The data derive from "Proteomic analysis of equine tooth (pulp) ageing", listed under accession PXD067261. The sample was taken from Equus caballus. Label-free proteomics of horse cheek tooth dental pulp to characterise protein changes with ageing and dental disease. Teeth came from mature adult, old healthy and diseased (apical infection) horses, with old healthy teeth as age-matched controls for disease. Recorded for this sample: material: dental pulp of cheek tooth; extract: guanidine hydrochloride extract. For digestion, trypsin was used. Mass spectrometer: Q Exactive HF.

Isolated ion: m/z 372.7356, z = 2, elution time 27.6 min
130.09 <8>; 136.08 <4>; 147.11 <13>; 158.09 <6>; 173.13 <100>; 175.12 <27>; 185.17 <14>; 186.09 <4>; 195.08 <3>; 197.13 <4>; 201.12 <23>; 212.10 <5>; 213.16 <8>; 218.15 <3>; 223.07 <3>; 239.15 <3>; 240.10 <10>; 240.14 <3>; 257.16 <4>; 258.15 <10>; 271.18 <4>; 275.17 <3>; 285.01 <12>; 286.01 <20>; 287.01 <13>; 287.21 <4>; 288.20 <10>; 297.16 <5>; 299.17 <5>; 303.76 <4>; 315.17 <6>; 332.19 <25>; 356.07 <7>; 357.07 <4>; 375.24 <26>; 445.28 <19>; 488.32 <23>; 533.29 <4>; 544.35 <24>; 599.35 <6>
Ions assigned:
y1+ +K 147.11
y2+ +Q 275.17
y3+ +G 332.19
y4+ +L 445.28
y5+ +V 544.35
b2+ +SL 201.12
y1-NH3+ 130.09
y2-H2O+ 257.16
y2-NH3+ 258.15
y3-NH3+ 315.17
a2+ 173.13
internal GQ-CO 158.09
internal LV-CO 185.17
internal GQ 186.09
internal LV 213.16
internal LGQ 299.17
What it could be:
- SLVLGQK (secure)
Theoretical neutral mass: 743.4541 Da | Explained intensity: 57% | Backbone bonds with an ion: 5 of 6 | Source protein: MacroH2A.2 histone (MACROH2A2, F7E3F2) | Residues: 190-196 | Taxon: Equus caballus | Neutral mass: 743.457 Da | Order taken from the database: S1-L2